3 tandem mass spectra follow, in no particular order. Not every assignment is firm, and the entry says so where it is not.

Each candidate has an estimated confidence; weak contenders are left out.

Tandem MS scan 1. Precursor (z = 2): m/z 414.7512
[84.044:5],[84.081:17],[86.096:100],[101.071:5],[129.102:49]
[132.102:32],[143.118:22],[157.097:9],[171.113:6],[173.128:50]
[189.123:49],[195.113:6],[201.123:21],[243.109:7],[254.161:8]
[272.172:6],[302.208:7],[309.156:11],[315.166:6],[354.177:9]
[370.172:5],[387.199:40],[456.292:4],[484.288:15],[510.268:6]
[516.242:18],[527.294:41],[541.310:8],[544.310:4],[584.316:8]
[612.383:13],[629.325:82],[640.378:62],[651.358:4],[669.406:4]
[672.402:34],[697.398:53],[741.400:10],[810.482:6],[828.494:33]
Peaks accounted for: y1 +L = 132.102, y2 +G = 189.123, y3 +I = 302.208, y6 +GGQ = 544.310, y7 +K = 672.402, b2 +GV = 157.097, b6 = 527.294, b7 +I = 640.378, b8 +G = 697.398, y2-H2O = 171.113, b6-NH3 = 510.268, a2 = 129.102, a7 = 612.383, a8 = 669.406, p = 828.494, int(GGQ) = 243.109, imm(Q-NH3) = 84.044, imm(K-NH3) = 84.081, imm(L/I) = 86.096, imm(Q) = 101.071
Putative peptide: GVKGGQIGL
Reliability: high
Matched intensity: 61%
Backbone bonds with an ion: 5 of 8
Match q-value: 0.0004
From protein: Neuroblast differentiation-associated protein AHNAK (AHNAK, Q09666)
Taxon: Homo sapiens
Order not fixed by the main ion series: G1-V2, G4-Q6

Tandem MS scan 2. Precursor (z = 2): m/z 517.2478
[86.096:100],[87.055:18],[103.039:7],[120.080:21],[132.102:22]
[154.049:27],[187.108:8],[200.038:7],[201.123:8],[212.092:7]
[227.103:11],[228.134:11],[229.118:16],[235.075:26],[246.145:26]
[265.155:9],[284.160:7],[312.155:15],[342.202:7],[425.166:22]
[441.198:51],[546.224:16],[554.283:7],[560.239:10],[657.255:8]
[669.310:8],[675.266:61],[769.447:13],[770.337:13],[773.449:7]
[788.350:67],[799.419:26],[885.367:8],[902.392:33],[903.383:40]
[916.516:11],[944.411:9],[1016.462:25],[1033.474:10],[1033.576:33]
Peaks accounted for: y1 +L = 132.102, y2 +N = 246.145, y7 = 799.419, b2 +SM(ox) = 235.075, b5 +PEV = 560.239, b6 +D = 675.266, b7 +L = 788.350, b8 +N = 902.392, y2-H2O = 228.134, y2-NH3 = 229.118, y3-NH3 = 342.202, b6-H2O = 657.255, b7-H2O = 770.337, b8-NH3 = 885.367, int(PE) = 227.103, int(PEVD) = 441.198, int(PEVDL) = 554.283, imm(L/I) = 86.096, imm(N) = 87.055
Putative peptide: SM(ox)PEVDLNL
Reliability: low
Lower-ranked matches: SM(ox)PDIDLNL, very low; SM(ox)PDVELNL, very low

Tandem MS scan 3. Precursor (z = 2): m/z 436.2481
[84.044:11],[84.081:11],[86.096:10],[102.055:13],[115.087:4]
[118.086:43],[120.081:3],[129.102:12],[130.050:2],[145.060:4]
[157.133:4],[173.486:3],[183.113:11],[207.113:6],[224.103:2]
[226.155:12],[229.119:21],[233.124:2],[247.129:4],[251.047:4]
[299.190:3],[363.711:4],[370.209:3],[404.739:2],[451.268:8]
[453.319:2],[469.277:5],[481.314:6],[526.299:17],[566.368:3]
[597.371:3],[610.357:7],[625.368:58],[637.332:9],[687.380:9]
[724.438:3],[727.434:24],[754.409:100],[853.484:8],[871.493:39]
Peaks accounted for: y1 +V = 118.086, y2 +E = 247.129, y7 = 727.434, b2 +SG = 145.060, b4 +PK = 370.209, b5 +V = 469.277, b6 +G = 526.299, b7 +V = 625.368, b8 +E = 754.409, y2-H2O = 229.119, b3-H2O = 224.103, b5-H2O = 451.268, a7 = 597.371, p = 871.493, int(PK) = 226.155, int(PKVGV) = 481.314, int(PKVGVE) = 610.357, imm(E-H2O) = 84.044, imm(K-NH3) = 84.081, imm(E) = 102.055
Putative peptide: SGPKVGVEV
Reliability: high
Matched intensity: 79%
Backbone bonds with an ion: 6 of 8
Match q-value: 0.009
From protein: Neuroblast differentiation-associated protein AHNAK (AHNAK, Q09666)
Taxon: Homo sapiens
Order not fixed by the main ion series: S1-G2, P3-K4

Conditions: Sample from Homo sapiens. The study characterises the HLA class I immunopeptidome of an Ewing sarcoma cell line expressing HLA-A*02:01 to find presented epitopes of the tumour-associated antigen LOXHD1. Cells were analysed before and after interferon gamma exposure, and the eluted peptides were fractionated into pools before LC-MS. Prep note: protease digestion skipped. Spectrometer: Orbitrap Fusion.